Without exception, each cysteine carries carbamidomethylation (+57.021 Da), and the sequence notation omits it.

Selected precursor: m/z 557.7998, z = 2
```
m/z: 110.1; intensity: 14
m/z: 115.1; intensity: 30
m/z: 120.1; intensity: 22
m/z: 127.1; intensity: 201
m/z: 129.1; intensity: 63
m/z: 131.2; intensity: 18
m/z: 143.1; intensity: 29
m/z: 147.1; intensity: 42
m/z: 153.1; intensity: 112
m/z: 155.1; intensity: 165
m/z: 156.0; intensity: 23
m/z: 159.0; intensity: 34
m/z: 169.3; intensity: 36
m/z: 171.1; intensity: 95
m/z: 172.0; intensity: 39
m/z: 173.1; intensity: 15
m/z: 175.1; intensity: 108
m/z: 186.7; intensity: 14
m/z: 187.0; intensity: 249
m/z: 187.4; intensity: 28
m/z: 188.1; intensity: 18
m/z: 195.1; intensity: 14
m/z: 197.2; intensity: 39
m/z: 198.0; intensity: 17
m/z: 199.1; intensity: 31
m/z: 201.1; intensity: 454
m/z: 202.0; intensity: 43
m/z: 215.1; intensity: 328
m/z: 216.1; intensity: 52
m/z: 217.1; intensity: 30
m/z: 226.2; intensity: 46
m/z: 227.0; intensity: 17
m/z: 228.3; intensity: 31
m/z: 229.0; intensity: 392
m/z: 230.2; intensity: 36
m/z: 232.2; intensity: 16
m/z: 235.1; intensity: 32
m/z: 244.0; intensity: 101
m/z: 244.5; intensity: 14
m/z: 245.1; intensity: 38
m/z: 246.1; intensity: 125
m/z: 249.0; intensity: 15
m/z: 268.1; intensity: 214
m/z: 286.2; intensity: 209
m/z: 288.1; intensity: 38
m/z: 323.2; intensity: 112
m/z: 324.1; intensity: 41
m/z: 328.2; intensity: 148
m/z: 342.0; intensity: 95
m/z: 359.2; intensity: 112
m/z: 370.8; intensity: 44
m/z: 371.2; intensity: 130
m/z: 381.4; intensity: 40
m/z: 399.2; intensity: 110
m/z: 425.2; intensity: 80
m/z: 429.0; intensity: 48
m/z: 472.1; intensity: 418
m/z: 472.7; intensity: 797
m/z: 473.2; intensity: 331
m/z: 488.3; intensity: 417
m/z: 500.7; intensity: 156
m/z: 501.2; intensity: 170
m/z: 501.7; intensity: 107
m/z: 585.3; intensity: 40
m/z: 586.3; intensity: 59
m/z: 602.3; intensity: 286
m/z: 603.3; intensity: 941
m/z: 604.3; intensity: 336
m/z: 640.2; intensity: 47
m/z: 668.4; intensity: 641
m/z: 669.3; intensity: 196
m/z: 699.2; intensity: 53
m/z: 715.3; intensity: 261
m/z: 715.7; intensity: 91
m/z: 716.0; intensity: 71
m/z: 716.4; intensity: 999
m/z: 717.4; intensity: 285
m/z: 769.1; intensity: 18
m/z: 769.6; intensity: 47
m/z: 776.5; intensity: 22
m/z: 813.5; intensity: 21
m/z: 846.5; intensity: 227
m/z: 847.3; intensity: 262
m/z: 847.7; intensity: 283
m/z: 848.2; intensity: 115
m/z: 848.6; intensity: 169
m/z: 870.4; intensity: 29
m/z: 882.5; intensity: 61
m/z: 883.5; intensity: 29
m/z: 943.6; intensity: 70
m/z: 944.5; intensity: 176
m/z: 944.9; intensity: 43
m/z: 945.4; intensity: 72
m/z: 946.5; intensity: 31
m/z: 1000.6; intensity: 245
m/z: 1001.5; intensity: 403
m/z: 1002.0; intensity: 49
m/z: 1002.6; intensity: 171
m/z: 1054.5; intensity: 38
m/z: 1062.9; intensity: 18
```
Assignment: IGPMLN(+0.98)ELAR
Confidence in the match: 0.99
Next best: none close
Mods: deamidation on N6
Calculated mass: 1113.5852 Da
Explained intensity: 42%
Bonds covered: 9 of 9
Peak annotations:
a(2): 143.1
b(2)-H2O: 153.1
b(2): 171.1
y(1): 175.1
y(2): 246.1
b(3): 268.1
y(3): 359.2
a(4): 371.2
b(4): 399.2
y(8)^2: 472.7
y(4): 488.3
y(9)^2: 501.2
y(5)-H2O: 585.3
y(5)-NH3: 586.3
y(5): 603.3
y(5)+i: 604.3
y(6): 716.4
y(6)+i: 717.4
y(7): 847.3
y(8): 944.5
y(9): 1001.5

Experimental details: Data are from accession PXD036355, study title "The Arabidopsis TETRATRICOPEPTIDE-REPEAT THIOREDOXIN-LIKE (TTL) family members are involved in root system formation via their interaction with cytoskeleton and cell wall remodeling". The origin of the sample is Arabidopsis thaliana. Conditions of this sample: material: seedlings (2-week-old); extract: anti-GFP immunoprecipitate. The peptides result from digestion with trypsin. The spectra were recorded on Orbitrap Fusion. MS2 resolution: low (0.5 m/z tolerance).